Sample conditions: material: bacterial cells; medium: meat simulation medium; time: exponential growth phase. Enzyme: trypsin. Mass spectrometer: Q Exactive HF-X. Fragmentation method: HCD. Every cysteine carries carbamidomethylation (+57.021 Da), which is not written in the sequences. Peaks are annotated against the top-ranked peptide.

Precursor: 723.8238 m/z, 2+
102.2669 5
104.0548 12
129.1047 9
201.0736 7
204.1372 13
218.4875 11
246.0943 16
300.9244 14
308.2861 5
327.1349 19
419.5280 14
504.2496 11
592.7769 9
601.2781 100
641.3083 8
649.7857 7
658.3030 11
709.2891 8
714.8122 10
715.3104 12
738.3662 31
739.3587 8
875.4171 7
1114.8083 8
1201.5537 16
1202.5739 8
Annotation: [(601.2781, "y12^2"), (738.3662, "y8"), (327.1349, "internal-PND"), (246.0943, "b2"), (1201.5537, "y12"), (204.1372, "y2"), (715.3104, "parent-NH3^2"), (104.0548, "M immonium"), (504.2496, "y6"), (658.3030, "y13^2"), (714.8122, "parent-H2O^2"), (129.1047, "y1-H2O"), (709.2891, "b6"), (641.3083, "y7"), (649.7857, "y13-NH3^2"), (875.4171, "y9")]
Candidate sequences:
1. MNPNDHPHGGGEGK, probability 99%
Modified residues: none; Theoretical neutral mass: 1445.6106 Da; Matched intensity: 76%; Bonds covered: 7 of 13; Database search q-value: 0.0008; Termini: one end was not made by the enzyme